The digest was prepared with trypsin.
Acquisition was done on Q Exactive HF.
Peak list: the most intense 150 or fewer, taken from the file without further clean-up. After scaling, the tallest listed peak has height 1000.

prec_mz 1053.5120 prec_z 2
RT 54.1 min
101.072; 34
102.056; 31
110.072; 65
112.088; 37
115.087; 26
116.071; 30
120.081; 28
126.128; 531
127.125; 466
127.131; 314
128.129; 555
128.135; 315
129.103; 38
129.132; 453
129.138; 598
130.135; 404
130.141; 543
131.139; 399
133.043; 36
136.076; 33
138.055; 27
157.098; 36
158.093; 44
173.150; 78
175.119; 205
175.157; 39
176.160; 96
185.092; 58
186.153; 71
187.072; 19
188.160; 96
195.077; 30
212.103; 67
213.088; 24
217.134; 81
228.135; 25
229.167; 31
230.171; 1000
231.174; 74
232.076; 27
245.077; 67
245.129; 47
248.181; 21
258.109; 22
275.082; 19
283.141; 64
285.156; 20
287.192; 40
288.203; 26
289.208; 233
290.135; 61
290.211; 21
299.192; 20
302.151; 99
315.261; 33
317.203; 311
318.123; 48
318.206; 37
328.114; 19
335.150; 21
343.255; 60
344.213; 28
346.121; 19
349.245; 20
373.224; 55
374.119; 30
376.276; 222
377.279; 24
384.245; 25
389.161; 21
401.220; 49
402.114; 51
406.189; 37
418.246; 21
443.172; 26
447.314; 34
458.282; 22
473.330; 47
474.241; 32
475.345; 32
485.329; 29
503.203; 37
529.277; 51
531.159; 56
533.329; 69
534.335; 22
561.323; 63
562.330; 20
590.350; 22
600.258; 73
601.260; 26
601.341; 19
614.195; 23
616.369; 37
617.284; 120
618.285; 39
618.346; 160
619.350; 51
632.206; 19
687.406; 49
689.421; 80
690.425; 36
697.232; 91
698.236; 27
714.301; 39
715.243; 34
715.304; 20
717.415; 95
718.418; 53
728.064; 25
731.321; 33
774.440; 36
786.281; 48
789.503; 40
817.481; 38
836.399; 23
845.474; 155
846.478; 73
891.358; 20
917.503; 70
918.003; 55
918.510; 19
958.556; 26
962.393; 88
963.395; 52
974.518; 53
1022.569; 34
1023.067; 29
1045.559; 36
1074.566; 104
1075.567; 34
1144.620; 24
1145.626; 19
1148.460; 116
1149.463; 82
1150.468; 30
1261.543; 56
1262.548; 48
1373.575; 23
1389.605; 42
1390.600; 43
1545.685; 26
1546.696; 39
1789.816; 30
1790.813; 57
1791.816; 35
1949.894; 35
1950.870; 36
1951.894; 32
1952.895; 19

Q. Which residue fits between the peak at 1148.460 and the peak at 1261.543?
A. The peaks are 113.083 apart, matching leucine or isoleucine (L/I) with residue mass 113.084.

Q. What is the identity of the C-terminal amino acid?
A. R = arginine.

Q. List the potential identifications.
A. (tmt)-SPFGVQIGEAC(cam)NPNAC(cam)R
Match probability: 0.99

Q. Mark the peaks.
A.
ion	m/z
y1	175.119
y2	335.150
y3	406.189
y5	617.284
y6	731.321
y7	891.358
y8	962.393
y10	1148.460
y11	1261.543
y12	1389.605
y14	1545.685
y16	1789.816
b1	317.203
b3	561.323
b4	618.346
b5	717.415
b6	845.474
b7	958.556
b9	1144.620
y1-NH3	158.093
y2-NH3	318.123
y3-NH3	389.161
y4-NH3	503.203
y5-NH3	600.258
y6-NH3	714.301
a1	289.208
a3	533.329
a4	590.350
a5	689.421
a6	817.481
internal GEA	258.109
internal PNA	283.141
internal GVQ	285.156
internal PFG	302.151
internal AC(cam)N	346.121
internal PFGV	401.220
internal AC(cam)NP	443.172
internal PFGVQ	529.277
imm. Q	101.072
imm. E	102.056
imm. R-NH3	112.088
imm. F	120.081
imm. C(cam)	133.043
tag ion	230.171
reporter	126.128
reporter	127.125
reporter	127.131
reporter	128.129
reporter	128.135
reporter	129.132
reporter	129.138
reporter	130.135
reporter	130.141
reporter	131.139
tag ion iso1	231.174
a1 iso1	290.211
b1 iso1	318.206
a3 iso1	534.335
b3 iso1	562.330
y5-NH3 iso1	601.260
y5 iso1	618.285
b4 iso1	619.350
a5 iso1	690.425
y6-NH3 iso1	715.304
b5 iso1	718.418
b6 iso1	846.478
y8 iso1	963.395
b9 iso1	1145.626
y10 iso1	1149.463
y10 iso2	1150.468
y11 iso1	1262.548
y12 iso1	1390.600
y14 iso1	1546.696
y16 iso1	1790.813
y16 iso2	1791.816

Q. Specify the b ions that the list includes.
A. b1, b3, b4, b5, b6, b7 and b9.